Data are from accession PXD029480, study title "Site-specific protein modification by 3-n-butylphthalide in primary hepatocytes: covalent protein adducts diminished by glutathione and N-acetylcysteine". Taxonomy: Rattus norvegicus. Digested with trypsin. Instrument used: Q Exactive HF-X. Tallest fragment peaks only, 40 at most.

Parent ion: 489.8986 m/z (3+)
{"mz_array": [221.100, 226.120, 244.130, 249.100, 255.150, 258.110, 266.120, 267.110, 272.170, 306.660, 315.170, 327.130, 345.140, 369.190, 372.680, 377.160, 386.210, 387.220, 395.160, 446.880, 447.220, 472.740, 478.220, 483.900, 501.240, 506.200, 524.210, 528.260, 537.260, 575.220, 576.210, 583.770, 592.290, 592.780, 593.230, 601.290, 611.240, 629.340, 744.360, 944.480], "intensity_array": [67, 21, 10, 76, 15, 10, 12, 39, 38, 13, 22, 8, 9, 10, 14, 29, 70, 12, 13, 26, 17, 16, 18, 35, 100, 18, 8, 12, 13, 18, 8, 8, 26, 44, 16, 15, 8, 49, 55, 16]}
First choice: EHQESLDKDNPR (confidence 0.99)
Monoisotopic mass: 1466.6750 Da; Protein: Cytochrome P450 2C11 (Cyp2c11, P08683); Residues: 250-261; Taxon: Rattus norvegicus; Precursor neutral mass: 1466.674 Da
Interpreted peaks: 244.130 internal DK; 249.100 b2-H2O; 267.110 b2; 272.170 y2; 306.660 y5-NH3^2+; 315.170 y5^2+; 327.130 internal DNP; 345.140 internal QES; 369.190 y3-NH3; 372.680 y6^2+; 377.160 b3-H2O; 386.210 y3; 395.160 b3; 446.880 y11^3+; 472.740 y8^2+; 483.900 prec-H2O^3+; 501.240 y4; 506.200 b4-H2O; 524.210 b4; 528.260 y9-H2O^2+; 537.260 y9^2+; 592.290 y10-H2O^2+; 592.780 y10-NH3^2+; 593.230 b5-H2O; 601.290 y10^2+; 611.240 b5; 629.340 y5; 744.360 y6; 944.480 y8